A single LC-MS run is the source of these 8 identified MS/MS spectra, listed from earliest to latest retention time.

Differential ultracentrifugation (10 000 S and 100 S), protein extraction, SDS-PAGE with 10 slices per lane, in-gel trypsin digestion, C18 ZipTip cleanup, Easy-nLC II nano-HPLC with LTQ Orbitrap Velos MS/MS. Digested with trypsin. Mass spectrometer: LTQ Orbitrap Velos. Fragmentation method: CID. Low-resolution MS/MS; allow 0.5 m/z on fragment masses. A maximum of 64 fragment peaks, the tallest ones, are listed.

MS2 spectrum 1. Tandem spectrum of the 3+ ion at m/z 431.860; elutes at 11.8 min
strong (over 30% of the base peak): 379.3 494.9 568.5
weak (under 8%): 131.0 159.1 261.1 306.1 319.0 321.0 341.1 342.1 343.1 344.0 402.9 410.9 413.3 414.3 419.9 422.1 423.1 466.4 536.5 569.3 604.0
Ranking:
1. SAFGGESQAHM(ox)R (prob. 90%)
Formula: C52H80N18O19S
Neutral mass: 1292.558 Da
Order not fixed by the main ion series: S1-A2, G5-R12
Peak identities: y8^2 at 466.4 | y9^2 at 494.9 | y10^2 at 568.5 | y10^3 at 379.3 | b2 at 159.1 | b3 at 306.1 | a2 at 131.0

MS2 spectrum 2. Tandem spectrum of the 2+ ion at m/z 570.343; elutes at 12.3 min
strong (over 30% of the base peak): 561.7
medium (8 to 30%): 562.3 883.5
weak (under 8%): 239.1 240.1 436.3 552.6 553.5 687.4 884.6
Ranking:
1. QKPVPIATASK (prob. 90%)
Formula: C51H90N14O15
Neutral mass: 1138.671 Da
Order not fixed by the main ion series: Q1-K2, P3-V4, P5-K11
Peak identities: y7 at 687.4 | y9 at 883.5 | b4-NH3 at 436.3 | precursor-H2O^2 at 561.7 | y9 isotope at 884.6

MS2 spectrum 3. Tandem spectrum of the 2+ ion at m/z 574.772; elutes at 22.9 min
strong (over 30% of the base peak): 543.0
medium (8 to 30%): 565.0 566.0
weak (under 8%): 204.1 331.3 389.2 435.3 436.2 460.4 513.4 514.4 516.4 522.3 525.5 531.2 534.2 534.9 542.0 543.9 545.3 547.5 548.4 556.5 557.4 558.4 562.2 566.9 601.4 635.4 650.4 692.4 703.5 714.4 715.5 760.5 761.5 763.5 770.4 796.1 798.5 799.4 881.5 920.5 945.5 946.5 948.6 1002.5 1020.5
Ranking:
1. RYDISYM(ox)GK (prob. 90%)
Formula: C50H77N13O16S
Neutral mass: 1147.529 Da
Order not fixed by the main ion series: R1-D3, S5-Y6, G8-K9
Peak identities: y6 at 714.4 | b3 at 435.3 | b4 at 548.4 | b6 at 798.5 | b7 at 945.5 | precursor-H2O^2 at 566.0 | b3 isotope at 436.2 | y6 isotope at 715.5 | b6 isotope at 799.4 | b7 isotope at 946.5

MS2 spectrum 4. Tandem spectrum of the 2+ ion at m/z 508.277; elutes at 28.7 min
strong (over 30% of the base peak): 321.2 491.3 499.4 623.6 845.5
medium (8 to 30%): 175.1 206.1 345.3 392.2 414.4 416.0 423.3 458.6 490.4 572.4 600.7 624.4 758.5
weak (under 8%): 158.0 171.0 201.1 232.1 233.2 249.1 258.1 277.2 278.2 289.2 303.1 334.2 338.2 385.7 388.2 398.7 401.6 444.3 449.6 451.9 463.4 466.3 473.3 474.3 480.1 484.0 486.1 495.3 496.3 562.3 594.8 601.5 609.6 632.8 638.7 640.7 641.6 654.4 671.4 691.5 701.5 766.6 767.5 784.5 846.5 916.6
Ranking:
1. VASGENLLGR (prob. 90%)
Formula: C42H74N14O15
Neutral mass: 1014.539 Da
Order not fixed by the main ion series: G4-E5, N6-L7
Peak identities: y1 at 175.1 | y2 at 232.1 | y3 at 345.3 | y5 at 572.4 | y7 at 758.5 | y8 at 845.5 | y8^2 at 423.3 | y9 at 916.6 | b3 at 258.1 | b5 at 444.3 | b7 at 671.4 | b8 at 784.5 | y8-H2O^2 at 414.4 | b7-NH3 at 654.4 | b8-NH3 at 767.5 | precursor-H2O^2 at 499.4 | y8 isotope at 846.5

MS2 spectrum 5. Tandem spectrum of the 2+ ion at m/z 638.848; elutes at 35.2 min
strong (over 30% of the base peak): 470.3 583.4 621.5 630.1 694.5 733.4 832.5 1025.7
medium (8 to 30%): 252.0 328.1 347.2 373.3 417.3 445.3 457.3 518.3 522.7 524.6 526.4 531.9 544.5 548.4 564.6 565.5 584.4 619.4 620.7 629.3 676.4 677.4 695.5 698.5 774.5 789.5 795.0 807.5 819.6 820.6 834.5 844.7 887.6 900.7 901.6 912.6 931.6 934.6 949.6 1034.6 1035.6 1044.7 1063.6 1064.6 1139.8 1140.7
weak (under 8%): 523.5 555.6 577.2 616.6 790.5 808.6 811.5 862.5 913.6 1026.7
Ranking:
1. HNLTIDLPPEK (prob. 99%)
Formula: C57H93N15O18
Neutral mass: 1275.681 Da
Order not fixed by the main ion series: P9-K11
Peak identities: y3 at 373.3 | y4 at 470.3 | y5 at 583.4 | y6 at 698.5 | y7 at 811.5 | y8 at 912.6 | y9 at 1025.7 | y10 at 1139.8 | b2 at 252.0 | b6 at 694.5 | b7 at 807.5 | b3-H2O at 347.2 | b6-H2O at 676.4 | b7-H2O at 789.5 | b8-NH3 at 887.6 | precursor-H2O^2 at 630.1 | y5 isotope at 584.4 | b6 isotope at 695.5 | b7 isotope at 808.6 | y8 isotope at 913.6 | y9 isotope at 1026.7 | y10 isotope at 1140.7

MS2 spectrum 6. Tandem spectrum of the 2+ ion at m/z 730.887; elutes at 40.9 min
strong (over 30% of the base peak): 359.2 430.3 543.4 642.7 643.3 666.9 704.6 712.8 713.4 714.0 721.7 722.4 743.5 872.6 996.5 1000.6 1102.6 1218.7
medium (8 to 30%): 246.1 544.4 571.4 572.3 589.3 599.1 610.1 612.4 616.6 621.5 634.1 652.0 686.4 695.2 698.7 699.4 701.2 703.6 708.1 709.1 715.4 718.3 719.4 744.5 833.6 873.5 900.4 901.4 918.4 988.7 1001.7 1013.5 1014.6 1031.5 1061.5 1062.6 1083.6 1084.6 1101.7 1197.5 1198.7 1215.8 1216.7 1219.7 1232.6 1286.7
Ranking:
1. ASSNTQETVLALAR (prob. 99%)
Formula: C60H105N19O23
Neutral mass: 1459.759 Da
Order not fixed by the main ion series: A1-S2, S3-N4, T8-V9, L12-A13
Peak identities: y3 at 359.2 | y4 at 430.3 | y5 at 543.4 | y7 at 743.5 | y8 at 872.6 | y9 at 1000.6 | y10 at 1101.7 | y12^2 at 652.0 | b6 at 589.3 | b7 at 718.3 | b9 at 918.4 | b10 at 1031.5 | b11 at 1102.6 | b13 at 1286.7 | y10-H2O at 1083.6 | b7-NH3 at 701.2 | b9-H2O at 900.4 | b10-H2O at 1013.5 | b3 or y2 at 246.1 | y11-NH3 or b12-NH3 at 1198.7 | y11 or b12 at 1215.8 | precursor-H2O^2 at 721.7 | y5 isotope at 544.4 | y7 isotope at 744.5 | y8 isotope at 873.5 | y9 isotope at 1001.7

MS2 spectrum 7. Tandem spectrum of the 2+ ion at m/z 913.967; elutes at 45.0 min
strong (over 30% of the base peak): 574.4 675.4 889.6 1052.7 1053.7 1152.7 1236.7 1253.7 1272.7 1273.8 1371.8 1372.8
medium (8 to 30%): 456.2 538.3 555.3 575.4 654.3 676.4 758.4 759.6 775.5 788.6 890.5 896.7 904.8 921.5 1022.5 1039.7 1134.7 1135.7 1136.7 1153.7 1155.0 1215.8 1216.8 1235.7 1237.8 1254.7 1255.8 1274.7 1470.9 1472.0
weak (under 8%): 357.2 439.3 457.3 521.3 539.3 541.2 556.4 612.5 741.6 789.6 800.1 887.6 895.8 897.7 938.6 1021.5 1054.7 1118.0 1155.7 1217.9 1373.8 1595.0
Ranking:
1. NNQVVGYYTLTPGSVSK (prob. 99%)
Formula: C81H127N21O27
Neutral mass: 1825.919 Da
Order not fixed by the main ion series: P12-K17
Peak identities: y6 at 574.4 | y7 at 675.4 | y8 at 788.6 | y9 at 889.6 | y10 at 1052.7 | y11 at 1215.8 | y12 at 1272.7 | y13 at 1371.8 | y14 at 1470.9 | y15^2 at 800.1 | b3 at 357.2 | b4 at 456.2 | b5 at 555.3 | b6 at 612.5 | b7 at 775.5 | b8 at 938.6 | b9 at 1039.7 | b10 at 1152.7 | b11 at 1253.7 | b4-NH3 at 439.3 | b5-NH3 at 538.3 | b7-NH3 at 758.4 | b8-NH3 at 921.5 | b9-H2O at 1021.5 | b9-NH3 at 1022.5 | b10-H2O at 1134.7 | b10-NH3 at 1135.7 | b11-H2O at 1235.7 | b11-NH3 at 1236.7 | precursor-H2O^2 at 904.8 | b4 isotope at 457.3 | y6 isotope at 575.4 | y7 isotope at 676.4 | b7-NH3 isotope at 759.6 | y8 isotope at 789.6 | y9 isotope at 890.5 | y10 isotope at 1053.7 | b10-NH3 isotope at 1136.7 | b10 isotope at 1153.7 | y11 isotope at 1216.8 | b11-NH3 isotope at 1237.8 | y12 isotope at 1273.8 | y13 isotope at 1372.8 | y14 isotope at 1472.0

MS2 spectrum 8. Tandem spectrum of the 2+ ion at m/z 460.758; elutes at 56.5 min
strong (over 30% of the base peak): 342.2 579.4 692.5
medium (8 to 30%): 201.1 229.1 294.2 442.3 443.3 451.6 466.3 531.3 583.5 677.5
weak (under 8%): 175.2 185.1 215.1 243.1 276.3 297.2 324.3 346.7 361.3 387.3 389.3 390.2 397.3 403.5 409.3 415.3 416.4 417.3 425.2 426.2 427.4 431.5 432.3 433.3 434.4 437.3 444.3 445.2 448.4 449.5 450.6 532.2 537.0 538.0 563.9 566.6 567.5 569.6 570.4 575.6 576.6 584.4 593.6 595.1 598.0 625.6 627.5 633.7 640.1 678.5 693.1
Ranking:
1. DILLGDFK (prob. 99%)
Formula: C43H69N9O13
Neutral mass: 919.501 Da
Order not fixed by the main ion series: D1-I2, F7-K8
Peak identities: y2 at 294.2 | y3 at 409.3 | y4 at 466.3 | y5 at 579.4 | y6 at 692.5 | y6^2 at 346.7 | b2 at 229.1 | b3 at 342.2 | b6 at 627.5 | y2-H2O at 276.3 | a2 at 201.1 | precursor-H2O^2 at 451.6